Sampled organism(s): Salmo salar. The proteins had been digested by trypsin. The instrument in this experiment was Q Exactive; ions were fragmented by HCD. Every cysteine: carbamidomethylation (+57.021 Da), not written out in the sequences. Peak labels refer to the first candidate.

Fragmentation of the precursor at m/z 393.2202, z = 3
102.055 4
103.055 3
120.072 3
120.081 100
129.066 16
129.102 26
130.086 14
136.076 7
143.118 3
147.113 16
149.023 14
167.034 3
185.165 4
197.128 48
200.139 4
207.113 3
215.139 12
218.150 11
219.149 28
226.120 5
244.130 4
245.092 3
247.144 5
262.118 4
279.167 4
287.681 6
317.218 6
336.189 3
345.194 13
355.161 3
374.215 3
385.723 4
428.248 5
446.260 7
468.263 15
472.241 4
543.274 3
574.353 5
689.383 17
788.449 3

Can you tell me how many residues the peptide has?
A total of 10 residues.

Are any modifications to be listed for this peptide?
No, nothing to report.

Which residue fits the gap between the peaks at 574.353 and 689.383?
Gap of 115.030 observed, consistent with residue mass 115.027 for aspartate (D).

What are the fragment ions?
147.113 (y1); 218.150 (y2); 317.218 (y3); 446.260 (y4); 574.353 (y5); 287.681 (y5(2+)); 689.383 (y6); 345.194 (y6(2+)); 788.449 (y7); 468.263 (y8(2+)); 129.102 (y1-H2O); 130.086 (y1-NH3); 200.139 (y2-H2O); 428.248 (y4-H2O); 279.167 (y5-NH3(2+)); 336.189 (y6-H2O(2+)); 385.723 (y7-H2O(2+)); 472.241 (b8-NH3(2+)); 102.055 (a1); 215.139 (a2); 219.149 (int. FV-CO); 244.130 (int. DK); 247.144 (int. FV); 120.081 (imm(F))

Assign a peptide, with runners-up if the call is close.
EIFVDKEVAK
Estimated confidence: very strong

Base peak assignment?
At m/z 120.081: imm(F), corresponding to the immonium ion of phenylalanine.

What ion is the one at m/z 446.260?
m/z 446.260: y4, the last 4 residues (EVAK), charge 1+.